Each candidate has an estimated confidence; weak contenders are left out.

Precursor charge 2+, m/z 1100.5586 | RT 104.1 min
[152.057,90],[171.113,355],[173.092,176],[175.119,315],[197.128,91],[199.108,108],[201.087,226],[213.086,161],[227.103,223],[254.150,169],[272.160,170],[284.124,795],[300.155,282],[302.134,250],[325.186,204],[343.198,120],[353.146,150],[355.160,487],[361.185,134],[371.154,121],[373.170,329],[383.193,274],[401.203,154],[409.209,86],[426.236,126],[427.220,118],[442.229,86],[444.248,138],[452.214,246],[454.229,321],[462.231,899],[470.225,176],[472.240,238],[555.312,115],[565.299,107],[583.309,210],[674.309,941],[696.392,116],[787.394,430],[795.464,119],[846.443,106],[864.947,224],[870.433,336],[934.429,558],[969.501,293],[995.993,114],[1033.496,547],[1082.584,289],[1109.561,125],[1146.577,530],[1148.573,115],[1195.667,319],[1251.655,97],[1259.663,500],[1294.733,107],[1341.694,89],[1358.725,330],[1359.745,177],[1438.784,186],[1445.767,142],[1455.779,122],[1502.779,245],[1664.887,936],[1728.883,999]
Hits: {"VAETAPEGSVLLVM[+15.9949]LPDTGER": 0.99}
Elemental formula: C94H158N24O34S
Calculated mass: 2199.1093 Da
Error: -3.0 ppm
Explained intensity: 84%
From protein: Cysteine synthase B (cysK, Q5LR83)
Taxon: Ruegeria pomeroyi
Neutral mass: 2199.103 Da
Peak identities: 171.113 [b2], 173.092 [int(TA)], 175.119 [y1], 199.108 [int(PE-CO)], 201.087 [int(AE)], 213.086 [int(PD)], 227.103 [int(PE)], 272.160 [a3], 284.124 [int(PEG)], 300.155 [b3], 302.134 [int(AET)], 355.160 [int(APEG)], 361.185 [y3], 371.154 [int(PEGS)], 373.170 [int(AETA)], 383.193 [b4-H2O], 401.203 [b4], 427.220 [int(LPDT)], 444.248 [a5], 454.229 [b5-H2O], 462.231 [y4], 470.225 [int(PEGSV)], 472.240 [b5], 583.309 [int(PEGSVL)], 674.309 [y6], 787.394 [y7], 864.947 [y16^2], 870.433 [y8-CH4SO], 934.429 [y8], 969.501 [y9-CH4SO], 1033.496 [y9], 1082.584 [y10-CH4SO], 1146.577 [y10], 1195.667 [y11-CH4SO], 1259.663 [y11], 1294.733 [y12-CH4SO], 1358.725 [y12], 1438.784 [y14-CH4SO], 1445.767 [y13], 1502.779 [y14], 1664.887 [y16-CH4SO], 1728.883 [y16]

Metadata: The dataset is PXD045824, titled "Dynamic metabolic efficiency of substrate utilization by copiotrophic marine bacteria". The study's record names Alteromonas macleodii and Ruegeria pomeroyi DSS-3. Sample conditions: strain: DSS-3; material: cells; medium: glucose + acetate. Enzymatic digestion was performed using trypsin. The instrument in this experiment was Orbitrap Fusion.